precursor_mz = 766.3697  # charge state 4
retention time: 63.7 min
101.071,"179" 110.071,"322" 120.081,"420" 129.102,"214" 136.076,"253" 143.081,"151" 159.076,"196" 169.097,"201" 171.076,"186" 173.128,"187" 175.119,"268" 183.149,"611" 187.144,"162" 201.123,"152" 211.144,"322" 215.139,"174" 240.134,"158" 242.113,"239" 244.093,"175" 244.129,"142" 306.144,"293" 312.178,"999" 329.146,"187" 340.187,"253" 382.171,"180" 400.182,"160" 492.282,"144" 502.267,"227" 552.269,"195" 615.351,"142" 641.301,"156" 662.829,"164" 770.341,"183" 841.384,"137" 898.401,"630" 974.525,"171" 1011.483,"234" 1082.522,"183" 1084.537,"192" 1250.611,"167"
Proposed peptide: ASSTAAPIEYNELLHTNPAALGAEDVDHR
Confidence: 90%
Chemical formula: C131H204N38O47
Calculated mass: 3061.4741 Da
Mass error: -8.0 ppm
Matched intensity: 63%
Backbone bonds with an ion: 10 of 28
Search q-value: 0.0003
Observed mass: 3061.450 Da
Stretches of unproven order: A1-S2, S3-N17, P18-A19, D25-D27
Matched peaks:
  312.18 y2
  898.40 y8
  183.15 internal PI-CO
  110.07 imm H
  211.14 internal PI
  175.12 y1
  136.08 imm Y
  340.19 internal PIE
  1011.48 y9
  169.10 internal AP
  159.08 b2
  329.15 b4-H2O
  770.34 y6
  1082.52 y10
  244.09 internal NE
  1250.61 y12
  400.18 b5-H2O
  240.13 internal AAP
  641.30 y5
  143.08 internal AA
  244.13 internal TAA
  841.38 y7

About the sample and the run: Sample: Drosophila melanogaster. Cleavage enzyme: trypsin. Instrument and fragmentation method: Q Exactive, HCD.